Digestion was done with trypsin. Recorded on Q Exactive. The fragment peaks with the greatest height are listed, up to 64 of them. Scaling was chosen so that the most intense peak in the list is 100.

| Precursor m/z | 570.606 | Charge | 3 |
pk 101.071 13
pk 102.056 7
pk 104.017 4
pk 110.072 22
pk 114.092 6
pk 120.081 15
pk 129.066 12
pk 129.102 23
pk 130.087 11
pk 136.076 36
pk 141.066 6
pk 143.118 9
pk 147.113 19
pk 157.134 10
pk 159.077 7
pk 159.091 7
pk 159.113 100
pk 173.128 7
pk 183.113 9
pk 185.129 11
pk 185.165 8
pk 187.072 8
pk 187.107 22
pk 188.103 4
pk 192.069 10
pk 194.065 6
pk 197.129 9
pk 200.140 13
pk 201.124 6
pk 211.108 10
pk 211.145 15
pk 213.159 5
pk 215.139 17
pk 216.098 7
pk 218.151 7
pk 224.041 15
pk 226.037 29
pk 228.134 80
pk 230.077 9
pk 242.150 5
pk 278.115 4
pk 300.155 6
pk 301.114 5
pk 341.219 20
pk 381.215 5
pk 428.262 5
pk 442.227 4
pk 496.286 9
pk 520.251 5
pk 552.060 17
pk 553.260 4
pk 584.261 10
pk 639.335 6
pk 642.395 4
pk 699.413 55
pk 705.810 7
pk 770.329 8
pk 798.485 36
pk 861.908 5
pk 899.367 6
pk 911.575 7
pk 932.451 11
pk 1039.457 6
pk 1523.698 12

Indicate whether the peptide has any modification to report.
Modifications to report: none.

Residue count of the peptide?
15 residues long.

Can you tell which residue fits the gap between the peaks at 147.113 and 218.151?
The observed gap, 71.038, agrees with the residue mass of alanine (A), 71.037.

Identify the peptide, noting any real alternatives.
SVIADYEHELGDYAK, 99%

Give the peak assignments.
imm. E 102.056
imm. H 110.072
y1-H2O 129.102
y1-NH3 130.087
imm. Y 136.076
y1 147.113
a2 159.113
b2 187.107
y2-H2O 200.140
y2-NH3 201.124
y2 218.151
internal IAD 300.155
y3 381.215
y5 553.260
y12++ 705.810
y8 932.451
y13 1523.698

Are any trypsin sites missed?
Zero missed sites.

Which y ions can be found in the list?
y1, y2, y3, y5, y8, y12 and y13.

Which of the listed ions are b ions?
b2.

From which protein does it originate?
Nuclease SbcCD subunit C (sbcC, O06714), residues 769 to 783.